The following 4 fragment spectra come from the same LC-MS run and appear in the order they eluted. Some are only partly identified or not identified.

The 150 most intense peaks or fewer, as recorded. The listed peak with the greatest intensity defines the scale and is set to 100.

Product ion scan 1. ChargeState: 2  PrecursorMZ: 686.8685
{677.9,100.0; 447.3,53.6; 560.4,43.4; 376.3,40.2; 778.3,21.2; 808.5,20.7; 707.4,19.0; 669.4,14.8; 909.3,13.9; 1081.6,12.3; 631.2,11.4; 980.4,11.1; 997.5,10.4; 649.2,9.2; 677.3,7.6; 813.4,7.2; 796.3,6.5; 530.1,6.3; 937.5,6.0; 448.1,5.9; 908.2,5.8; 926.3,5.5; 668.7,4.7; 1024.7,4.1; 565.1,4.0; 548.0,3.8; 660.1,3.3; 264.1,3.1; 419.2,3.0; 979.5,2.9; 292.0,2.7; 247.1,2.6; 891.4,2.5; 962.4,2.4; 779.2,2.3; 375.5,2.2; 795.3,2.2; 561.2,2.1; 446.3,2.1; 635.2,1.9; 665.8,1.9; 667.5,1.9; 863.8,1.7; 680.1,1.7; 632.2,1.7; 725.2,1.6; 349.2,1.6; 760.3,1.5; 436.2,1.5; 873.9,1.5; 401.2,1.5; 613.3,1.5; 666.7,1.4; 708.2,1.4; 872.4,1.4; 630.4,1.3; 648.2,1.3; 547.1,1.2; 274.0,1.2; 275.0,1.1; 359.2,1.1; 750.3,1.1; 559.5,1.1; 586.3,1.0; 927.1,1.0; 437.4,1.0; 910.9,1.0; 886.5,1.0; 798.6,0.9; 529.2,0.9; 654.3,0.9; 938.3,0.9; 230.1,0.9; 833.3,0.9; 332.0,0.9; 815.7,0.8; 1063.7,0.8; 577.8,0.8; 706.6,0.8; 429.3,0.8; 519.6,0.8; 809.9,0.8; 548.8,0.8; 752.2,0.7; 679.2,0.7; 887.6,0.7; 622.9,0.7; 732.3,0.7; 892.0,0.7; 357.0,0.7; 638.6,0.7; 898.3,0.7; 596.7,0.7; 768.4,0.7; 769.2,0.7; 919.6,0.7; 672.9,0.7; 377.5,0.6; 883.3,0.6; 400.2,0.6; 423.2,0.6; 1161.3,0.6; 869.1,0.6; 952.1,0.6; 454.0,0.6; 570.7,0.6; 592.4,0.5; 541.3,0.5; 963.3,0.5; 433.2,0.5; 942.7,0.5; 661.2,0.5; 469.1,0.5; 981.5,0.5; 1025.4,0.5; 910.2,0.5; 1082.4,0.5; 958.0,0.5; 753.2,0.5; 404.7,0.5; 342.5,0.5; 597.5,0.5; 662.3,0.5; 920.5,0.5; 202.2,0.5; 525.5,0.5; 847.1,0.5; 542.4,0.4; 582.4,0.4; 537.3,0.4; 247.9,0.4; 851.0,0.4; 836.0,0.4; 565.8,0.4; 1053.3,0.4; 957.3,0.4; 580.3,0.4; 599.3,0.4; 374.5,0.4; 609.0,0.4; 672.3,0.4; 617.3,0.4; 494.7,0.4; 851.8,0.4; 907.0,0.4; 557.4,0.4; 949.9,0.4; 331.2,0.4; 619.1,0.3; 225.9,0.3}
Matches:
- QYGSETFLAK[TMT6plex] | 0.99
Identified fragments:
264.1 a2
292.0 b2
376.3 y1
377.5 y1 isotope
419.2 b4-NH3
447.3 y2
560.4 y3
561.2 y3 isotope
565.1 b5
649.2 b6-NH3
677.9 prec-H2O++
707.4 y4
795.3 b7-H2O
796.3 b7-NH3
808.5 y5
813.4 b7
909.3 b8-NH3
910.2 b8-NH3 isotope
926.3 b8
927.1 b8 isotope
937.5 y6
938.3 y6 isotope
979.5 b9-H2O
980.4 b9-NH3
981.5 b9-NH3 isotope
997.5 b9
1024.7 y7
1081.6 y8

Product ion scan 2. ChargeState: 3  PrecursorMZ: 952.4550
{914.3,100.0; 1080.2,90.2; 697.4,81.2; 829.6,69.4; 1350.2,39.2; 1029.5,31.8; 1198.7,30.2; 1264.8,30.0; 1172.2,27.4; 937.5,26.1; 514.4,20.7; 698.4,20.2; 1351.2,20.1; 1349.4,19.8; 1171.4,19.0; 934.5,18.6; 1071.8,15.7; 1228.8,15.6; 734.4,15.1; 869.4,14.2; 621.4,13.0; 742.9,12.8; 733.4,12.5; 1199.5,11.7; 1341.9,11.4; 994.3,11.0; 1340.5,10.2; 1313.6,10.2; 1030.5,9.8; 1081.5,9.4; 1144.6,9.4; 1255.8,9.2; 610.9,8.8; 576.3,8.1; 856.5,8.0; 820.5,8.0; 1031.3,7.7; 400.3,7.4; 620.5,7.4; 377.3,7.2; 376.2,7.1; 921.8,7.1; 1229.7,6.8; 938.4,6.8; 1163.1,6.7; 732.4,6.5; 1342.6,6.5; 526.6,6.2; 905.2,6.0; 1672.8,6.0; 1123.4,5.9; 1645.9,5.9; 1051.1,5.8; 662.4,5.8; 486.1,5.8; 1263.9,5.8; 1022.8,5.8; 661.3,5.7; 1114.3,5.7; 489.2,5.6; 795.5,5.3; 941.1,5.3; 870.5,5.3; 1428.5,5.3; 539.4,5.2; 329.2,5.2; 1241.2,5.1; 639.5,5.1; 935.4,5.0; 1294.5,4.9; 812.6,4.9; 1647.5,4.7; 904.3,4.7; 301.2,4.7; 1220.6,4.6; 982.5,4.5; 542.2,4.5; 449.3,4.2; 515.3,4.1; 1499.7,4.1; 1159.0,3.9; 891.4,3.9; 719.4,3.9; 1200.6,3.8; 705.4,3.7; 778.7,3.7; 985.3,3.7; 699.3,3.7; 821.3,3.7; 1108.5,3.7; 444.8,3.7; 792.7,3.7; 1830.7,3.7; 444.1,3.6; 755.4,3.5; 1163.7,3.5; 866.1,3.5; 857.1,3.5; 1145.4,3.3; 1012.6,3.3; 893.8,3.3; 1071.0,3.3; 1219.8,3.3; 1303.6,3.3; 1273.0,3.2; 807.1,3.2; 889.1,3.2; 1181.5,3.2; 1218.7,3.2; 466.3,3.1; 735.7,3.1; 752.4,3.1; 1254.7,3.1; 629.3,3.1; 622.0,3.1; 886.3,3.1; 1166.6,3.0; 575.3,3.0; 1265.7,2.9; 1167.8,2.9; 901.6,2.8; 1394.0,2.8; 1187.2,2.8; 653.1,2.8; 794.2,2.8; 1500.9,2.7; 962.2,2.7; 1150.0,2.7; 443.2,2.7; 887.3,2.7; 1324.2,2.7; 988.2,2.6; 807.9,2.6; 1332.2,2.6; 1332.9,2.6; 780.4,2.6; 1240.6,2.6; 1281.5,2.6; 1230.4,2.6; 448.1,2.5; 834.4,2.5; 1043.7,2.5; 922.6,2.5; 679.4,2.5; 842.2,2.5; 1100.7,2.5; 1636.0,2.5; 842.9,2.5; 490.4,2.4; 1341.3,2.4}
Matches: unassigned

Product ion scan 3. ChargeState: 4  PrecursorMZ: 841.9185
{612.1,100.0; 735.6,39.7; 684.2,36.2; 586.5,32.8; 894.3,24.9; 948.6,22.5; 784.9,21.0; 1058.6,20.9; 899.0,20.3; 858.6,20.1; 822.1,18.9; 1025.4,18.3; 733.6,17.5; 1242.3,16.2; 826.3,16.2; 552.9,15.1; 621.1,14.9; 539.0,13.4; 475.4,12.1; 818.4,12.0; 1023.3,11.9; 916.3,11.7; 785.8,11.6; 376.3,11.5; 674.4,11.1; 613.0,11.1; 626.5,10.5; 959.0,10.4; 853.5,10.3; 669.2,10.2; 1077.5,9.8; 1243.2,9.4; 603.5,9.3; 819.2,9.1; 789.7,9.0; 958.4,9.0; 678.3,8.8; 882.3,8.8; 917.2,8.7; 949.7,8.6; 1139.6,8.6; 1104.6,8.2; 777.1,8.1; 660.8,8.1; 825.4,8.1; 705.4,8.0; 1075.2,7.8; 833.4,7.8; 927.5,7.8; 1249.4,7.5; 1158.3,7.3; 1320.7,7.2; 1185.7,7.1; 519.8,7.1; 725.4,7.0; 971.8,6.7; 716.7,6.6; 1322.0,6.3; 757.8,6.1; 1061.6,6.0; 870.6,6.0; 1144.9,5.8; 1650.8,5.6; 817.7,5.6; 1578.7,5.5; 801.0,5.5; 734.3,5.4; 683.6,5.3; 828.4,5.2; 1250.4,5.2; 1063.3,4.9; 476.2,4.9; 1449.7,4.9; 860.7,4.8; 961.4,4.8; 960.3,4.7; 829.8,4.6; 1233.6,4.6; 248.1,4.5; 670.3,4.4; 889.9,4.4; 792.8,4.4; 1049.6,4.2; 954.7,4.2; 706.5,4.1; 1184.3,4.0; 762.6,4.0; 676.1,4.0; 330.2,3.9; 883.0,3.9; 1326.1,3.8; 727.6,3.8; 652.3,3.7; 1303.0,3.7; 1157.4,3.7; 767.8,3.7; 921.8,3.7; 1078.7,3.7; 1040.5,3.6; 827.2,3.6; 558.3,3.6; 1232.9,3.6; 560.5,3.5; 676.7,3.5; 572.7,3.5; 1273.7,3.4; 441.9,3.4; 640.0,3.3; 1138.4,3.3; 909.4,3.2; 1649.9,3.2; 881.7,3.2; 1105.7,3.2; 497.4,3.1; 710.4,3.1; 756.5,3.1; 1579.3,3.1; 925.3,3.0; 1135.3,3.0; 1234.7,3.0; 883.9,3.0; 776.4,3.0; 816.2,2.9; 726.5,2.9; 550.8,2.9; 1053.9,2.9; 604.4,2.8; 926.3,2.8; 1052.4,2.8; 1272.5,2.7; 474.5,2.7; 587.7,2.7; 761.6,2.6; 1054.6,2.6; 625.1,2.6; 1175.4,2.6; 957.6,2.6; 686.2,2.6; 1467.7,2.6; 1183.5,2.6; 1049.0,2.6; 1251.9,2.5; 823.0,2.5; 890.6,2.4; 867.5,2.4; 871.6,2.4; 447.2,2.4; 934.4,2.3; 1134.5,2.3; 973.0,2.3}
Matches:
- [TMT6plex]-TLNFNEEGDAEEAM[Oxidation]VDNW[Oxidation]RPAQPLK[TMT6plex] | 0.70
Identified fragments:
376.3 y1
558.3 b3
586.5 y3
621.1 y8++
678.3 y9++
705.4 b4
706.5 b4 isotope
735.6 y10++
784.9 y11++
825.4 b13++
858.6 y12++
894.3 y13++
899.0 b14++
948.6 b6 or b15++
958.4 y14++
1023.3 y15++
1058.6 y16++
1077.5 b7
1078.7 b7 isotope
1134.5 b8
1242.3 b19++
1320.7 b10
1449.7 b11
1578.7 b12
1649.9 b13

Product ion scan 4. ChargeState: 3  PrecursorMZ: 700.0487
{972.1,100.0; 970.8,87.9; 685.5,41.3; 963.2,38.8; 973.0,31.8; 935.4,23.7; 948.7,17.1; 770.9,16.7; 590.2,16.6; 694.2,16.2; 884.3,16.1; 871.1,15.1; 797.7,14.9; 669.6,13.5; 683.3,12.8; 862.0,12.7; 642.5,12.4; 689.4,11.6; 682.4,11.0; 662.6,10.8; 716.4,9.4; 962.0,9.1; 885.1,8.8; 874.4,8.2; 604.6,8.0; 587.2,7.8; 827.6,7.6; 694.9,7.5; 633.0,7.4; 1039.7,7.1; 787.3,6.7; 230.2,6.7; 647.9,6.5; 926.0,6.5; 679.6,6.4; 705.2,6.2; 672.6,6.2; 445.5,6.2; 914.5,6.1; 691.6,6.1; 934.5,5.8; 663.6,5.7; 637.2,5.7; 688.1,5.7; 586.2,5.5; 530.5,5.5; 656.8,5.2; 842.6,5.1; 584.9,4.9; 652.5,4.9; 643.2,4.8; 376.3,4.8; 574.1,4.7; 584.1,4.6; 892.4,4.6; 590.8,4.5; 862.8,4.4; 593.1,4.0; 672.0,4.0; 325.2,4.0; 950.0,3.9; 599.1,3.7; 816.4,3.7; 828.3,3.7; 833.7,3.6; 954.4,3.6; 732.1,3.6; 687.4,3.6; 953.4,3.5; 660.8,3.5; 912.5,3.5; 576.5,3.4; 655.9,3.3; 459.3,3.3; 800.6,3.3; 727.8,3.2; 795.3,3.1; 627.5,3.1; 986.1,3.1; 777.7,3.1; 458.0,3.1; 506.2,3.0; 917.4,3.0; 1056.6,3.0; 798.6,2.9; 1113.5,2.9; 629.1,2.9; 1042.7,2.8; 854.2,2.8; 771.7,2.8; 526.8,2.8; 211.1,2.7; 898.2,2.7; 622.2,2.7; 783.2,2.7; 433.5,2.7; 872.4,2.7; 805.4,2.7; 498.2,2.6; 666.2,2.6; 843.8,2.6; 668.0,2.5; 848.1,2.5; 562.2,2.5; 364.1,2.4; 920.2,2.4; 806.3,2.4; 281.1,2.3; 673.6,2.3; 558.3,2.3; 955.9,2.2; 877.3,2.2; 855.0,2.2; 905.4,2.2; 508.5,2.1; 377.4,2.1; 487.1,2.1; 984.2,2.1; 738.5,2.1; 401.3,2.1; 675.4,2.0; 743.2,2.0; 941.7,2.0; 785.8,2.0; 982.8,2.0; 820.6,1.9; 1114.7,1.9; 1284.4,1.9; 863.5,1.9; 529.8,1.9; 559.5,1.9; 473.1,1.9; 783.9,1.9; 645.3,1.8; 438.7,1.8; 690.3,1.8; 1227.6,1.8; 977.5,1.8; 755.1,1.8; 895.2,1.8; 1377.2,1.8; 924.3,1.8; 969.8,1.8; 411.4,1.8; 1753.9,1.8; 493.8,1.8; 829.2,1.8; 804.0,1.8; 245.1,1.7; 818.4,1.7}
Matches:
- [TMT6plex]-TNLSAVVAAQSNWEK[TMT6plex] with a sodium ion in place of a proton (+21.982 Da) (unlocalised) | 0.85
Identified fragments:
376.3 y1
558.3 b3
642.5 y9++
683.3 y10-H2O++ or y10-NH3++
694.2 prec-H2O+++
716.4 b5
770.9 y12++
862.0 b14++
884.3 y14++
1056.6 b9
1113.5 y7
1114.7 y7 isotope

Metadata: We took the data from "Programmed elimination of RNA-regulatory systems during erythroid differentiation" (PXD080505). The study covers Homo sapiens and Mus musculus. Sample details: material: sorted blood reticulocytes; method: TMT multiplexed, SPS-MS3 with FAIMS; fraction: BPRP fraction 12. For digestion, trypsin was used. Fragmentation used: CID. Expect fragment mass errors of up to 0.5 m/z.